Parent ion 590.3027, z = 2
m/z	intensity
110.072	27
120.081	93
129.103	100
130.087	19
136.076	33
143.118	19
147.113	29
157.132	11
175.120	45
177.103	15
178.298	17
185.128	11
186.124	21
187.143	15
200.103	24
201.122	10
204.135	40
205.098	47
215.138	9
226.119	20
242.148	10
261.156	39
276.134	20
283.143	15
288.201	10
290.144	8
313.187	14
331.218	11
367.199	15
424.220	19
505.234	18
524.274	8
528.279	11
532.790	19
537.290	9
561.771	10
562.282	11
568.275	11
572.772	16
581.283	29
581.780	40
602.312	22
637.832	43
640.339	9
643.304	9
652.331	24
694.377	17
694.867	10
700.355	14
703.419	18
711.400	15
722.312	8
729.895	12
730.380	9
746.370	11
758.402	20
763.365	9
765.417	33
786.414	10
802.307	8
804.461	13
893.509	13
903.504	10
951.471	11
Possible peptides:
#1 DGNKLD(cam)LYGK 45%
Precursor neutral mass: 1178.591 Da
Peak assignments: y(1)-H2O 129.103, y(1)-NH3 130.087, imm(Y) 136.076, y(1) 147.113, y(2)-H2O 186.124, y(2) 204.135, y(3) 367.199, y(9)-NH3++ 524.274, b(5) 528.279, y(9)++ 532.790, y(5) 652.331, y(6) 765.417, y(7) 893.509

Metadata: Cleavage enzyme: trypsin. Fragmentation by HCD; spectra measured on Orbitrap Fusion Lumos.